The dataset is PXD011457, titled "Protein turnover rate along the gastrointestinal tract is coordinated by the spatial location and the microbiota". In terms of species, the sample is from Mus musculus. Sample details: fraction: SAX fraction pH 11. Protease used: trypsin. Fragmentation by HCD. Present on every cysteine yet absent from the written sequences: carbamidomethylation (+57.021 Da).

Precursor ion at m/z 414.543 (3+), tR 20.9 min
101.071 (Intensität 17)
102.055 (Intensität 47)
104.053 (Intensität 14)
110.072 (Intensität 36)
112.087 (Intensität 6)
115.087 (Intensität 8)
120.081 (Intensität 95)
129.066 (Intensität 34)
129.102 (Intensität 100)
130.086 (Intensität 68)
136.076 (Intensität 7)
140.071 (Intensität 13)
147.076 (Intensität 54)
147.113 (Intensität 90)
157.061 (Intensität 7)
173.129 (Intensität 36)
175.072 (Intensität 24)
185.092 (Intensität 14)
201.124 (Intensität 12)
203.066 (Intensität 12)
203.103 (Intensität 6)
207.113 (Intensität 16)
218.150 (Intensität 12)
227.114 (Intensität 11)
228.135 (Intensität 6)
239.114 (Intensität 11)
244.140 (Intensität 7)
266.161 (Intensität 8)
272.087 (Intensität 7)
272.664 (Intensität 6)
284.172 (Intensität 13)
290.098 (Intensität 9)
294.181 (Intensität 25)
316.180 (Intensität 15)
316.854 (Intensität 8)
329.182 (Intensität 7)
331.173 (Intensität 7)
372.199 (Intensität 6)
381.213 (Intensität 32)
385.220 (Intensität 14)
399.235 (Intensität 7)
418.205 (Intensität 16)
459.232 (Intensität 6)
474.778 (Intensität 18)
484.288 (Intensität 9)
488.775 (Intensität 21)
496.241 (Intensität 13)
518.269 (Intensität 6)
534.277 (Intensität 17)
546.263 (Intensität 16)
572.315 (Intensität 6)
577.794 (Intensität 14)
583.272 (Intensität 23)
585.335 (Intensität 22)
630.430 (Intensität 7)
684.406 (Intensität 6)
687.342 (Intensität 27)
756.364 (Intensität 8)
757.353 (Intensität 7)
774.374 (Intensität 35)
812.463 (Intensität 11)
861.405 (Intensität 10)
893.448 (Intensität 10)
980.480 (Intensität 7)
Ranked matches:
  SSSRQLSDSFK (high)
Molecular formula: C51H84N16O20
Calculated monoisotopic mass: 1240.6048 Da
Explained intensity: 60%
Precursor neutral mass: 1240.607 Da
Order not shown by the fragments: S3-R4
Fragment matches:
101.071 (Intensität 17) (immonium Q)
102.055 (Intensität 47) (n/a)
104.053 (Intensität 14) (n/a)
110.072 (Intensität 36) (n/a)
112.087 (Intensität 6) (immonium R-NH3)
115.087 (Intensität 8) (n/a)
120.081 (Intensität 95) (immonium F)
129.066 (Intensität 34) (n/a)
129.102 (Intensität 100) (y1-H2O)
130.086 (Intensität 68) (y1-NH3)
136.076 (Intensität 7) (n/a)
140.071 (Intensität 13) (n/a)
147.076 (Intensität 54) (a2)
147.113 (Intensität 90) (y1)
157.061 (Intensität 7) (b2-H2O)
173.129 (Intensität 36) (internal LS-CO)
175.072 (Intensität 24) (b2)
185.092 (Intensität 14) (n/a)
201.124 (Intensität 12) (internal LS)
203.066 (Intensität 12) (internal SD)
203.103 (Intensität 6) (n/a)
207.113 (Intensität 16) (n/a)
218.150 (Intensität 12) (n/a)
227.114 (Intensität 11) (n/a)
228.135 (Intensität 6) (n/a)
239.114 (Intensität 11) (n/a)
244.140 (Intensität 7) (internal SR)
266.161 (Intensität 8) (n/a)
272.087 (Intensität 7) (internal SDS-H2O)
272.664 (Intensität 6) (n/a)
284.172 (Intensität 13) (n/a)
290.098 (Intensität 9) (internal SDS)
294.181 (Intensität 25) (y2)
316.180 (Intensität 15) (n/a)
316.854 (Intensität 8) (n/a)
329.182 (Intensität 7) (internal QLS)
331.173 (Intensität 7) (internal SSR)
372.199 (Intensität 6) (internal SRQ)
381.213 (Intensität 32) (y3)
385.220 (Intensität 14) (n/a)
399.235 (Intensität 7) (n/a)
418.205 (Intensität 16) (b4)
459.232 (Intensität 6) (internal SSRQ)
474.778 (Intensität 18) (n/a)
484.288 (Intensität 9) (n/a)
488.775 (Intensität 21) (n/a)
496.241 (Intensität 13) (y4)
518.269 (Intensität 6) (a5)
534.277 (Intensität 17) (y9 2+)
546.263 (Intensität 16) (b5)
572.315 (Intensität 6) (n/a)
577.794 (Intensität 14) (y10 2+)
583.272 (Intensität 23) (y5)
585.335 (Intensität 22) (n/a)
630.430 (Intensität 7) (n/a)
684.406 (Intensität 6) (n/a)
687.342 (Intensität 27) (n/a)
756.364 (Intensität 8) (n/a)
757.353 (Intensität 7) (n/a)
774.374 (Intensität 35) (n/a)
812.463 (Intensität 11) (n/a)
861.405 (Intensität 10) (b8)
893.448 (Intensität 10) (n/a)
980.480 (Intensität 7) (n/a)